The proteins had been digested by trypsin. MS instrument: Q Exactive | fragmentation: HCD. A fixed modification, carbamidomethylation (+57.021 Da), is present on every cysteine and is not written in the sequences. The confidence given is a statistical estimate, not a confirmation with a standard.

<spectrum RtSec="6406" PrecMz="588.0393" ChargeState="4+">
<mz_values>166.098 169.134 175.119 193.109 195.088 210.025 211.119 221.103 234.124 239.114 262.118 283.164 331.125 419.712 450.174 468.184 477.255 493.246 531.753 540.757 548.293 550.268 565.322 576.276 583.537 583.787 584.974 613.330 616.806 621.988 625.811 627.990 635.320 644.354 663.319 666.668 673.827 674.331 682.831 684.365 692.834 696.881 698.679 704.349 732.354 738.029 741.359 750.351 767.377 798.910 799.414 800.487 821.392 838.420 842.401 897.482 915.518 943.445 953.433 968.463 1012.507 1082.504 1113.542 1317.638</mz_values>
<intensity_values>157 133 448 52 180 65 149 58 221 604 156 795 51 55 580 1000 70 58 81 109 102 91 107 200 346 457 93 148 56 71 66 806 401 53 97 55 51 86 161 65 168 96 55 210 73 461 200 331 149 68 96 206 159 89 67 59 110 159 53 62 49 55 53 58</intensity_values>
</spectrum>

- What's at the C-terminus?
  R, arginine.

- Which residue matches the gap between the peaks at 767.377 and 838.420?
  They sit 71.043 apart, and that matches alanine (A) (residue mass 71.037).

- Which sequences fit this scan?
  HTNDERLVDAVNFASDAYRR
Reliability: 0.99

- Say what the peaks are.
  175.119 (y1), 565.322 (y4), 283.164 (y4^2), 767.377 (y6), 838.420 (y7), 419.712 (y7^2), 493.246 (y8^2), 550.268 (y9^2), 635.320 (y11^2), 692.834 (y12^2), 798.910 (y14^2), 584.974 (y15^3), 627.990 (y16^3), 704.349 (y18^3), 738.029 (y19^3), 239.114 (b2), 468.184 (b4), 540.757 (b9^2), 576.276 (b10^2), 625.811 (b11^2), 682.831 (b12^2), 477.255 (y3-NH3), 548.293 (y4-NH3), 663.319 (y5-NH3), 750.351 (y6-NH3), 821.392 (y7-NH3), 968.463 (y8-NH3), 1082.504 (y9-NH3), 221.103 (b2-H2O), 450.174 (b4-H2O), 531.753 (b9-H2O^2), 616.806 (b11-H2O^2), 673.827 (b12-H2O^2), 211.119 (a2), 583.537 (precursor-H2O^4), 583.787 (precursor-NH3^4), 234.124 (internal NF-CO), 262.118 (internal NF), 331.125 (internal TND), 799.414 (y14^2+i)

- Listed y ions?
  y1, y4, y6, y7, y8, y9, y11, y12, y14, y15, y16, y18 and y19.

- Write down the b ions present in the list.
  b2, b4, b9, b10, b11 and b12.

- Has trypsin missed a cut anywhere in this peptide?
  Yes, 2; the enzyme did not cut after R6 and R19.

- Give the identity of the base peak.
  For m/z 468.184, the assignment is b4: the first 4 residues (HTND), charge 1+.